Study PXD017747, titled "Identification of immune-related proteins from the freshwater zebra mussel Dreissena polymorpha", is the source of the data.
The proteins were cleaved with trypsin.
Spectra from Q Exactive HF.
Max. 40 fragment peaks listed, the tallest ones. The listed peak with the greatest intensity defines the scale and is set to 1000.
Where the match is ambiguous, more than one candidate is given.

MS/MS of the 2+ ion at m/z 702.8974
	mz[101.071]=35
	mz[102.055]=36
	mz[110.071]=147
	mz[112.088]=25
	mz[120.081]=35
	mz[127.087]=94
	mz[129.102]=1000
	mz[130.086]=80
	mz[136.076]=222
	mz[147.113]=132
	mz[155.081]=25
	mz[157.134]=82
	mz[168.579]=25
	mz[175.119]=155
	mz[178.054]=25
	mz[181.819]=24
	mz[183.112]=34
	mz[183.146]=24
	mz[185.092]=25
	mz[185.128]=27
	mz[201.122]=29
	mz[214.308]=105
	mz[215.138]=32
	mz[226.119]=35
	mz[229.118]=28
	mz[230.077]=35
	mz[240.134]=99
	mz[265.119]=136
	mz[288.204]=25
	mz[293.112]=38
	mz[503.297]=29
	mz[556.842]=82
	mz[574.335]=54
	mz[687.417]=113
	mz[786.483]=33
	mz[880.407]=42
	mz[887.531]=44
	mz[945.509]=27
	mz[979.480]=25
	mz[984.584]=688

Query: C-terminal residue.
Arginine (R)

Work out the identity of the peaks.
175.119,y1 +R
288.204,y2 +I
503.297,y4 +SQ
574.335,y5 +A
687.417,y6 +L
786.483,y7 +V
887.531,y8 +T
984.584,y9 +P
556.842,y10++ +K
293.112,b2 +YE
265.119,a2
157.134,internal-LA-CO
183.112,internal-TV-H2O
185.128,internal-LA
201.122,internal-TV
101.071,Imm-Q
102.055,Imm-E
112.088,Imm-R-NH3
136.076,Imm-Y

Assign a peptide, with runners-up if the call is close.
YEKPTVLASQIR (99%)

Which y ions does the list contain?
y1, y2, y4, y5, y6, y7, y8, y9 and y10.

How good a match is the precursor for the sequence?
The expected m/z is 702.8959, making the error +2.1 ppm.